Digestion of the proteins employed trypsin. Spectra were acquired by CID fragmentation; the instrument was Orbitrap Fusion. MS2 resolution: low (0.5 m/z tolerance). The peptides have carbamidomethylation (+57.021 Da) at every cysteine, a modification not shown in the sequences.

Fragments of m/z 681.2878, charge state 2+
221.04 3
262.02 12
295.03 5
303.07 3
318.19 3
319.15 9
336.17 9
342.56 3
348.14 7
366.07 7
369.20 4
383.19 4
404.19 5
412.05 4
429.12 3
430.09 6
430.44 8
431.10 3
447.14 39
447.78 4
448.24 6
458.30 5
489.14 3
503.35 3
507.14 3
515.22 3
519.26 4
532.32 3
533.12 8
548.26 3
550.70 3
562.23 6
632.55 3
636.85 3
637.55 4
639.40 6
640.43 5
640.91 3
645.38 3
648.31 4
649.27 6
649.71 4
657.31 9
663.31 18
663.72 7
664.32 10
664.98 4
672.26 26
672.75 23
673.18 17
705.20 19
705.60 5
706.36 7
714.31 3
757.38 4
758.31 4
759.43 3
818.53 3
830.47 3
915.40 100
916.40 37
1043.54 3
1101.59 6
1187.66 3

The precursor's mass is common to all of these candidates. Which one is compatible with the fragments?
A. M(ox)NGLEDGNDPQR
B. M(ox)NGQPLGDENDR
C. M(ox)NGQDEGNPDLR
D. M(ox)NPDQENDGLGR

B. b and y ion matches: 7 for A, 15 for B, 10 for C and 3 for D.

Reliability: secure, 99%
What each peak is:
m/z 404.19: y3
m/z 533.12: y4
m/z 648.31: y5
m/z 705.20: y6
m/z 915.40: y8
m/z 458.30: y8²⁺
m/z 1043.54: y9
m/z 550.70: y10²⁺
m/z 262.02: b2
m/z 319.15: b3
m/z 447.14: b4
m/z 657.31: b6
m/z 714.31: b7
m/z 515.22: y4-H2O
m/z 429.12: b4-H2O
m/z 430.09: b4-NH3
m/z 672.26: parent-H2O²⁺
m/z 916.40: y8 13C